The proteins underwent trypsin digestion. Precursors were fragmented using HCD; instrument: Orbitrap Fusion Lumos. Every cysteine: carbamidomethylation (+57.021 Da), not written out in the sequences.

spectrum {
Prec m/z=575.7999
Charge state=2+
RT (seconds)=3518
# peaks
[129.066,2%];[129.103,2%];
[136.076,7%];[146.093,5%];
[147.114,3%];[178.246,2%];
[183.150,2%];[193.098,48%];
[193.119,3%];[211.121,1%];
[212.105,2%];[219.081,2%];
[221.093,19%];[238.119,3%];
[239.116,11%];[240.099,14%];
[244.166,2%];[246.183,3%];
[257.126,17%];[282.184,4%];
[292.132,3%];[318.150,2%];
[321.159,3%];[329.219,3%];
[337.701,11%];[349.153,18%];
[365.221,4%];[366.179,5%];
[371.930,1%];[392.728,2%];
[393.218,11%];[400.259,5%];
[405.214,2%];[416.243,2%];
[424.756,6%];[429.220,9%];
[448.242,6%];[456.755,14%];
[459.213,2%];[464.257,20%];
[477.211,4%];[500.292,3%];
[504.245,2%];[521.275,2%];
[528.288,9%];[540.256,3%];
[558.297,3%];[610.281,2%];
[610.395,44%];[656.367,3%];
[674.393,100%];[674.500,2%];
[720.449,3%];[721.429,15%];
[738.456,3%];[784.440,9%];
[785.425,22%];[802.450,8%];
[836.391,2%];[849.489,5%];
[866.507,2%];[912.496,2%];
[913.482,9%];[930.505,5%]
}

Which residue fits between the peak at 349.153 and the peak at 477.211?
Measured gap 128.058 versus residue mass 128.059: a match to glutamine (Q).

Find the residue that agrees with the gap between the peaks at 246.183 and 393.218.
Delta = 147.035; match: methionine (M) with oxidation (residue mass 147.035).

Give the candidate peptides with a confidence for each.
GYQQPIAM[+15.9949]VK - 0.99

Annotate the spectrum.
147.11  y1
246.18  y2
393.22  y3
464.26  y4
674.39  y6
337.70  y6²⁺
802.45  y7
930.51  y8
221.09  b2
349.15  b3
477.21  b4
129.10  y1-H2O
329.22  y3-CH4SO
400.26  y4-CH4SO
610.40  y6-CH4SO
738.46  y7-CH4SO
785.43  y7-NH3
913.48  y8-NH3
193.10  a2
321.16  a3
219.08  internal-AM[+15.9949]
257.13  internal-QQ
282.18  internal-PIA
292.13  internal-YQ
318.15  internal-AM[+15.9949]V
429.22  internal-PIAM[+15.9949]
528.29  internal-PIAM[+15.9949]V
136.08  immonium Y

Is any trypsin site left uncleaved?
None present.

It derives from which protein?
Sodium/potassium-transporting ATPase subunit beta-1 (nkb-1, Q93235), residues 262 to 271.

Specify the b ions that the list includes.
b2, b3 and b4.